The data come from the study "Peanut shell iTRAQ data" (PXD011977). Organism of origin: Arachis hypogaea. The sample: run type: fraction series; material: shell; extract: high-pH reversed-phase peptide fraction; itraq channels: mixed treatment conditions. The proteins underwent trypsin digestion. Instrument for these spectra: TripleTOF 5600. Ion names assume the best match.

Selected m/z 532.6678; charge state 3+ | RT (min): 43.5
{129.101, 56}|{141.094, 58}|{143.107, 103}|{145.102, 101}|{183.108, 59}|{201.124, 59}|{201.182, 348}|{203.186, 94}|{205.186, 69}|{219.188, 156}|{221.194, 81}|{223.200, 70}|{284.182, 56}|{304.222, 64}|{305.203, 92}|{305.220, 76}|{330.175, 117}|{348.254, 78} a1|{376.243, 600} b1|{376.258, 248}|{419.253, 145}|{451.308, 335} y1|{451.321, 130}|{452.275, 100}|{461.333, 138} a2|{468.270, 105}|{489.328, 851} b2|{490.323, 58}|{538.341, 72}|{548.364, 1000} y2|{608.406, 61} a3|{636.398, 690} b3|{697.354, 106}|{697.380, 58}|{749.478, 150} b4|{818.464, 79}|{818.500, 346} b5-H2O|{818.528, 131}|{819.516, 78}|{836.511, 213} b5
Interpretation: [+304.2054]-ALFLSLVPK[+304.2054], very strong, 99%
Calculated monoisotopic mass: 1595.0272 Da
Precursor mass error: -28.5 ppm
Matched intensity: 60%
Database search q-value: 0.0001
Organism: Arachis hypogaea
Neutral mass: 1594.982 Da
Stretches of unproven order: L6-V7